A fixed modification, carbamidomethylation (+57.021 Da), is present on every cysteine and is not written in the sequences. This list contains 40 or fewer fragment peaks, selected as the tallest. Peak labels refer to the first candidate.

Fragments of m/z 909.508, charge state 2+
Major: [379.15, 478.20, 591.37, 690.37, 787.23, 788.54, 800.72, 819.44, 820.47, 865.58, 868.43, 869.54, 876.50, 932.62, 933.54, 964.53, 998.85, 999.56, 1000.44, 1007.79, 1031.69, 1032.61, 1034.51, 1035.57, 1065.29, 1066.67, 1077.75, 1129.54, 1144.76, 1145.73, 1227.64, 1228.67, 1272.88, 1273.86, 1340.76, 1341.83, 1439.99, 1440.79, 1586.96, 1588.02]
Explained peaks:
ion	m/z
y3	379.15
y4	478.20
y5	591.37
y6	690.37
b6	787.23
y7	819.44
b7-H2O	868.43
b7-NH3	869.54
y8	932.62
y8 iso1	933.54
b8	999.56
b8 iso1	1000.44
y9	1031.69
y9 iso1	1032.61
y10	1144.76
y10 iso1	1145.73
b10	1227.64
b10 iso1	1228.67
y11	1272.88
y11 iso1	1273.86
b11	1340.76
b11 iso1	1341.83
b12	1439.99
b12 iso1	1440.79
b13	1586.96
b13 iso1	1588.02
Proposed peptides: {"MDWLQLVLEVLVFGR": "99%"}
Modified residues: none | Elemental formula: C86H136N20O21S | Calculated mass: 1816.9910 Da | Share of listed intensity explained: 79% | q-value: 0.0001 | Order taken from the database: M1-L4, G14-R15

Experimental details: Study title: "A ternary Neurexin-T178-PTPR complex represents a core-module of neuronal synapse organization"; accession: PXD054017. Species listed for the study: Mus musculus and Rattus norvegicus. Experimental condition: material: brain membrane fraction; treatment: control IgG affinity purification; method: Orbitrap Elite, CID top10. Protein cleavage by trypsin. Fragmentation used: CID. Fragment tolerance: 0.5 m/z.